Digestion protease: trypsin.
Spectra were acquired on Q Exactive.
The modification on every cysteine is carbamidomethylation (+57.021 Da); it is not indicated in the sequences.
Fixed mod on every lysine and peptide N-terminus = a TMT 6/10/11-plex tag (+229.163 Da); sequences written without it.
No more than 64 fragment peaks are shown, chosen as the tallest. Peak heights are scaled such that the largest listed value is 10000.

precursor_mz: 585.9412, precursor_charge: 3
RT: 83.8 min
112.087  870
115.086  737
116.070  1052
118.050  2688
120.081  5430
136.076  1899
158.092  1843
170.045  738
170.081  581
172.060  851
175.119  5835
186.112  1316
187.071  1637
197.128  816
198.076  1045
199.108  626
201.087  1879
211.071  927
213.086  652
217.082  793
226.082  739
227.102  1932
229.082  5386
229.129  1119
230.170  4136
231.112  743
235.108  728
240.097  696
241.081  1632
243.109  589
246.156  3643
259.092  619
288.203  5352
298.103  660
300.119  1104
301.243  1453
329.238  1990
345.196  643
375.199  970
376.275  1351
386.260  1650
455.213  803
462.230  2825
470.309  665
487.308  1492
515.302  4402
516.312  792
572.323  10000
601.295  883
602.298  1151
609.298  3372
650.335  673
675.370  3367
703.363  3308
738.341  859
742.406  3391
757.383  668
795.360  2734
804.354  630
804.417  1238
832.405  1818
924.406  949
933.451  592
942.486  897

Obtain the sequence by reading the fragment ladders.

The precursor at m/z 585.9412 with charge 3+ has a neutral mass of 1754.802 Da.

y-ion series, C-terminus onward, starting at 19.018 (water plus a proton):
y1 175.119: +156.101 = R
y2 246.156: +71.037 = A
y3 375.199: +129.043 = E
y4 462.230: +87.031 = S
y5 609.298: +147.068 = F
y6 738.341: +129.043 = E
y7 795.360: +57.019 = G
y8 924.406: +129.046 = E
Gap between the last y ion and the whole peptide (MH+): 831.40 = an unassigned stretch

Reading from the N-terminal end, the b series starts at a proton (1.007):
b1 329.238: +328.231 = V with the terminal +229.16
b2 386.260: +57.022 = G
b3 515.302: +129.042 = E
b4 572.323: +57.021 = G
b5 703.363: +131.040 = M
b6 832.405: +129.042 = E

Spectrum assigned to VGEGMEEGEFSEAR (calc. 1754.798 Da).

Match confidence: 0.99
Peaks accounted for:
- 112.087: imm. R-NH3
- 120.081: imm. F
- 158.092: y1-NH3
- 175.119: y1
- 187.071: GE internal
- 201.087: EA internal
- 217.082: SE internal
- 229.129: y2-NH3
- 230.170: intact tag
- 235.108: FS internal
- 241.081: EE-H2O internal
- 246.156: y2
- 259.092: EE internal
- 301.243: a1
- 329.238: b1
- 375.199: y3
- 386.260: b2
- 462.230: y4
- 487.308: a3
- 515.302: b3
- 572.323: b4
- 609.298: y5
- 675.370: a5
- 703.363: b5
- 738.341: y6
- 795.360: y7
- 832.405: b6
- 924.406: y8